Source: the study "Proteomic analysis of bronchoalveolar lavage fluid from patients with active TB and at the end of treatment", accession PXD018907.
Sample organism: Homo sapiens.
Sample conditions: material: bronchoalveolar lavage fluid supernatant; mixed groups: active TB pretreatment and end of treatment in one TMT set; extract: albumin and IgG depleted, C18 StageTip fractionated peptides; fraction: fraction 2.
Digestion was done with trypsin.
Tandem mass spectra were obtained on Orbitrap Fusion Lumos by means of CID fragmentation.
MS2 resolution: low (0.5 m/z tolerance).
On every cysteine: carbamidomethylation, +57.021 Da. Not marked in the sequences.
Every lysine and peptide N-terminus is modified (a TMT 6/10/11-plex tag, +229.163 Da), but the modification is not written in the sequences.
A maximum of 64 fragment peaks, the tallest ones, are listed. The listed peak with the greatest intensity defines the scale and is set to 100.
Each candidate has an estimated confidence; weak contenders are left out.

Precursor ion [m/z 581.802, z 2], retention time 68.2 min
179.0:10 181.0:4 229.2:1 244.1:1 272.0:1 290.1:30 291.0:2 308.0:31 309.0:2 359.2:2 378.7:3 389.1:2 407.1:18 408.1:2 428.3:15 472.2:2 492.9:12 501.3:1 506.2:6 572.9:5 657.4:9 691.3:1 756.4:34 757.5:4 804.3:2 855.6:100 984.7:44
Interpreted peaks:
b6: 855.6
b7: 984.7
b5: 756.4
y2: 308.0
y2-H2O: 290.1
y3: 407.1
y1: 179.0
b4: 657.4
y4: 506.2
precursor-H2O++: 572.9
b5 iso1: 757.5
b2: 472.2
y3-H2O: 389.1
y3 iso1: 408.1
Proposed sequence: ELGQVVEC
Reliability: 99%
Lower-ranked matches: none in contention
PTMs: only the fixed ones
Theoretical neutral mass: 1161.5903 Da
Intensity explained: 86%
Backbone bonds with an ion: 5 of 7
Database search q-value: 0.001
Taxon: Homo sapiens
Precursor neutral mass: 1161.589 Da